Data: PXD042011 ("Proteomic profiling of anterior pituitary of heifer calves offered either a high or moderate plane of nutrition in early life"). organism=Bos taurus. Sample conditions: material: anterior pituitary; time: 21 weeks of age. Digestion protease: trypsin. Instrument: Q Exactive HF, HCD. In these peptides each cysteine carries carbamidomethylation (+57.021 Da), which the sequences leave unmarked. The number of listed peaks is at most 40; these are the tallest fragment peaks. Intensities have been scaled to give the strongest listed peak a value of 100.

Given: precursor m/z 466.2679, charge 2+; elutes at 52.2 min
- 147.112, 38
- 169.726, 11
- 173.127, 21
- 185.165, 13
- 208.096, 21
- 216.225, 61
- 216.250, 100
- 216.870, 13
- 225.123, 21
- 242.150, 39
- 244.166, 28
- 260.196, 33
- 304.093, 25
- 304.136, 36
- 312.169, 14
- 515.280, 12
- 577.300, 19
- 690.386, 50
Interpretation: LQLGEMIK (confident, 98%)
Modified residues: none; Formula: C41H74N10O12S; Calculated mass: 930.5208 Da; Explained intensity: 36%; Backbone bonds with an ion: 4 of 7; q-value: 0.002; Order not fixed by the main ion series: L1-Q2, G4-M6
Identified fragments: {"147.112": "y1", "225.123": "b2-NH3", "242.150": "b2", "260.196": "y2", "577.300": "y5", "690.386": "y6"}